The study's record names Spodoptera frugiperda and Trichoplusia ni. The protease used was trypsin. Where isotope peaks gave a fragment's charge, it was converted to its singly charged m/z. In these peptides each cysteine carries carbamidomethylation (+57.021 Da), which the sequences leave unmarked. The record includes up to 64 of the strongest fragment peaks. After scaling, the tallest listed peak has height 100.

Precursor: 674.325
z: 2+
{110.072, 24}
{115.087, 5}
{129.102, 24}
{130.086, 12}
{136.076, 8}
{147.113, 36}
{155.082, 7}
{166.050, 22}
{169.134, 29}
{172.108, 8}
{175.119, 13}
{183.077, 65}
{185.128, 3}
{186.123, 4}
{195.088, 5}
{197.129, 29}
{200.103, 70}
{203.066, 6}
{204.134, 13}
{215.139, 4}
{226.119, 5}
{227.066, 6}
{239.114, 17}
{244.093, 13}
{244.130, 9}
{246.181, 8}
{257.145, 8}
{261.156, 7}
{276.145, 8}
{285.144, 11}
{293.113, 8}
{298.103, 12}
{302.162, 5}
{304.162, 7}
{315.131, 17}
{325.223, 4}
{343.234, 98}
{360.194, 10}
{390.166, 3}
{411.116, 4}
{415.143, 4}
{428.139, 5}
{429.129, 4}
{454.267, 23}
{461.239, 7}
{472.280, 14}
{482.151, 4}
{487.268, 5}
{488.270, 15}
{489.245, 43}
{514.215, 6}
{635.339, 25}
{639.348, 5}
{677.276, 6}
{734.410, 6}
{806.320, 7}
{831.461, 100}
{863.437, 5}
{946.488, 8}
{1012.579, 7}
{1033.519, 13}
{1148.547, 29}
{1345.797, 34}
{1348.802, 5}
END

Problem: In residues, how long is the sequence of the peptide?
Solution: Number of residues: 12.

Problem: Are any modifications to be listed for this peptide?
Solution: No, nothing to report.

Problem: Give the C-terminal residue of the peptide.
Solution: Residue: lysine (K).

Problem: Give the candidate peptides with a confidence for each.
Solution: AQDSDPVYEPVK 0.99

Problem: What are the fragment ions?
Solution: 129.102 [y1-H2O], 130.086 [y1-NH3], 136.076 [imm Y], 147.113 [y1], 169.134 [internal-PV-CO], 172.108 [a2], 183.077 [b2-NH3], 197.129 [internal-PV], 200.103 [b2], 203.066 [internal-DS], 244.093 [internal-QD], 246.181 [y2], 293.113 [internal-YE], 298.103 [b3-NH3], 315.131 [b3], 325.223 [y3-H2O], 343.234 [y3], 360.194 [internal-PVY], 390.166 [internal-YEP], 415.143 [internal-DSDP], 454.267 [y4-H2O], 472.280 [y4], 635.339 [y5], 734.410 [y6], 831.461 [y7], 946.488 [y8], 1033.519 [y9], 1148.547 [y10]

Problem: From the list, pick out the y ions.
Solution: y1, y2, y3, y4, y5, y6, y7, y8, y9 and y10.

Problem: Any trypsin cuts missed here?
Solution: None.